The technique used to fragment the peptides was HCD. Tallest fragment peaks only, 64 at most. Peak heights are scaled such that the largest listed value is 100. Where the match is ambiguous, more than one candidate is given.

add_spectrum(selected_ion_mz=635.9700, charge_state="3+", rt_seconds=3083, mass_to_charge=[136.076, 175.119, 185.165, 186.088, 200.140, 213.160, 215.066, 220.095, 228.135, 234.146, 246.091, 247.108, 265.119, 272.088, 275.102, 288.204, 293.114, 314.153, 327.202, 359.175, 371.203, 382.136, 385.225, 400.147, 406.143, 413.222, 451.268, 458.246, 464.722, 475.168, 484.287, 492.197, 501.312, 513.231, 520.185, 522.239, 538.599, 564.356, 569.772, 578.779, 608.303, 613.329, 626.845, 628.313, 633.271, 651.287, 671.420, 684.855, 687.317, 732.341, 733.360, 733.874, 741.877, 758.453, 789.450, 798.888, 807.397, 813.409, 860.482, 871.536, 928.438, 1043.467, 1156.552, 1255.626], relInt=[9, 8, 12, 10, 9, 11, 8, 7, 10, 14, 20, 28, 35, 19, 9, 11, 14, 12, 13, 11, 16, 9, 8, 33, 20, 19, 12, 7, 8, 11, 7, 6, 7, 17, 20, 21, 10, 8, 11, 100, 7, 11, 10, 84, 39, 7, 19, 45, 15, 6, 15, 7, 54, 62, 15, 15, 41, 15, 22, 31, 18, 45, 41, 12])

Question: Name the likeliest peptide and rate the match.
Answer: EYMNLVLDDAEEIHSK (confident, 99%)

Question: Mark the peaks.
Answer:
- y2+, 234.15
- y3+, 371.20
- y4+, 484.29
- y5+, 613.33
- y7+, 813.41
- y8+, 928.44
- y8++, 464.72
- y9+, 1043.47
- y9++, 522.24
- y10+, 1156.55
- y10++, 578.78
- y11+, 1255.63
- y11++, 628.31
- y12++, 684.86
- y13++, 741.88
- y14++, 807.40
- y14+++, 538.60
- b2+, 293.11
- b5+, 651.29
- y9-H2O++, 513.23
- y10-H2O++, 569.77
- y13-NH3++, 733.36
- y14-NH3++, 798.89
- b2-H2O+, 275.10
- b3-H2O+, 406.14
- b4-H2O+, 520.19
- b5-H2O+, 633.27
- b6-H2O+, 732.34
- a2+, 265.12
- internal-LV-CO, 185.17
- internal-NL-CO, 200.14
- internal-LV, 213.16
- internal-NL, 228.14
- internal-MN, 246.09
- internal-NLV, 327.20
- internal-MNL, 359.18
- internal-MNLV, 458.25
- imm(Y), 136.08